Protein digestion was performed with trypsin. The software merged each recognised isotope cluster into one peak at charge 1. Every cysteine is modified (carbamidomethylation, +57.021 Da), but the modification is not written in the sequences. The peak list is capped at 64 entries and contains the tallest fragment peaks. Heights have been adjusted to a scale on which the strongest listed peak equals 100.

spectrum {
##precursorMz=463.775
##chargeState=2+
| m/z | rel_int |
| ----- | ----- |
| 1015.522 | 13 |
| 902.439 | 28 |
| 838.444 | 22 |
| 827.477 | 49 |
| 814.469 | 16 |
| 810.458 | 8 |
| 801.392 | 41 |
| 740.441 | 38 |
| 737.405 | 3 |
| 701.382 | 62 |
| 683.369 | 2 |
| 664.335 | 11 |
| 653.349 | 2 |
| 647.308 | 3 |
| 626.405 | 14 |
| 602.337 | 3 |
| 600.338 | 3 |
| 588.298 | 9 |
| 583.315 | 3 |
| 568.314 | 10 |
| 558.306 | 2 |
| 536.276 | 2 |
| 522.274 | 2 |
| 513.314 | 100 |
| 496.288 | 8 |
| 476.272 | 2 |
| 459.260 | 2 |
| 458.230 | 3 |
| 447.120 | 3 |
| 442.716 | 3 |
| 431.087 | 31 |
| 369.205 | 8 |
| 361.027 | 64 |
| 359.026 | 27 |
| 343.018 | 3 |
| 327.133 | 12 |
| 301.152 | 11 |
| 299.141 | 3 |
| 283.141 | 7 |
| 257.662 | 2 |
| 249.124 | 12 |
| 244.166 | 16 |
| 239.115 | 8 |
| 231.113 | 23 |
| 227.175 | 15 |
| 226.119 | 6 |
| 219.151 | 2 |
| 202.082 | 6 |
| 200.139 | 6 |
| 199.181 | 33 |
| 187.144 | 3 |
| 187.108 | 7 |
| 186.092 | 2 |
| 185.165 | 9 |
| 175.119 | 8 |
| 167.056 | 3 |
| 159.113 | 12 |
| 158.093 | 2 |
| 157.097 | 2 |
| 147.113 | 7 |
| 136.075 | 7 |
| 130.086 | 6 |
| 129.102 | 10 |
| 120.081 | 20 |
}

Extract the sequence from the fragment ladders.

Precursor (2+) at m/z 463.775: neutral mass 925.535 Da.

y series | from C-terminus | start H2O + H+ (19.018):
y1 175.119: +156.101 = R
y(n) 513.314: +338.195 = an unread stretch
y(n) 626.405: +113.091 = L/I
y(n) 740.441: +114.036 = N
y(n) 827.477: +87.036 = S
From the last y ion to the intact peptide (MH+): 99.07 = V

The b ions, taken from the N-terminus, build up from a proton (1.007):
b2 187.108: +186.101 = maybe S + V; order not shown
b3 301.152: +114.044 = N

Reading, N- to C-terminus: VSNL{338.195}R (unresolved stretches are given as masses). Any L could be I.

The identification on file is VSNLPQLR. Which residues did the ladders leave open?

PQL accounts for the 338.195 gap (calc. 338.195).
Calculated mass 925.535 Da; observed 925.535 Da.

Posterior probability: 98%
Labelled peaks: 158.093 y1-NH3, 159.113 a2, 175.119 y1, 187.108 b2, 283.141 b3-H2O, 301.152 b3, 496.288 y4-NH3, 513.314 y4, 626.405 y5, 740.441 y6, 827.477 y7